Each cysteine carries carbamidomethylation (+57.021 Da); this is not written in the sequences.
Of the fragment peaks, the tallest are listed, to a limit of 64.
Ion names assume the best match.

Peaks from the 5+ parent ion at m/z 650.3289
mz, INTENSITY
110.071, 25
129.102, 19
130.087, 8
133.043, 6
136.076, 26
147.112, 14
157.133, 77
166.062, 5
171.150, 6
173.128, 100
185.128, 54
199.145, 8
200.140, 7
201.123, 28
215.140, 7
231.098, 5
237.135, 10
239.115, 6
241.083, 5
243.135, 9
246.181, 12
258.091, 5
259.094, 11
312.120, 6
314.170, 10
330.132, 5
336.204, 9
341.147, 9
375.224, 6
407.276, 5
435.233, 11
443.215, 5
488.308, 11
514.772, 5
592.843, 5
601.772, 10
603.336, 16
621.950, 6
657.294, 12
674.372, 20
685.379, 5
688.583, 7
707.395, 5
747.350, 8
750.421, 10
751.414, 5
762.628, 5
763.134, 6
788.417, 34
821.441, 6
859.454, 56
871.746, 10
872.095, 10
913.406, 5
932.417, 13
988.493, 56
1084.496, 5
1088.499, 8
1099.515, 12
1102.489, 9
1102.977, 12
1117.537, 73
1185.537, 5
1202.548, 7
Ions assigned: 147.112 (y1 +K) | 435.233 (y3 +CK) | 685.379 (y5 +HI) | 1088.499 (y9) | 1202.548 (y10 +N) | 601.772 (y10²⁺) | 932.417 (y15²⁺) | 621.950 (y15³⁺) | 1102.489 (y19²⁺) | 871.746 (y23³⁺) | 201.123 (b2 +SL) | 821.441 (b16²⁺) | 129.102 (y1-H2O) | 130.087 (y1-NH3) | 657.294 (y11-NH3²⁺) | 173.128 (a2) | 336.204 (internal VVH) | 341.147 (internal PGAD) | 110.071 (Imm-H) | 133.043 (Imm-C(cam)) | 136.076 (Imm-Y)
Proposed sequence: SLVVVHPLAKPGADPCLYQNGGCEHICKK
Confidence: 90%
Chemical formula: C141H227N41O41S3; Monoisotopic mass: 3246.6100 Da; Precursor error: -0.6 ppm; Matched intensity: 35%; Bonds covered: 10 of 28; Protein's organism: Homo sapiens; Order not shown by the fragments: S1-L2, V3-H6, P7-K10, P11-D14, P15-C16, L17-Q19, G21-E24, H25-I26, C27-K28

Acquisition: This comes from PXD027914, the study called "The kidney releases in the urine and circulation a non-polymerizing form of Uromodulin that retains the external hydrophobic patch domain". The sample was obtained from Homo sapiens. Sample conditions: material: urine; method: Orbitrap Exploris 480, FAIMS 3 compensation voltages, 180 min gradient. Enzymatic digestion was performed using trypsin. The spectra were recorded with HCD fragmentation.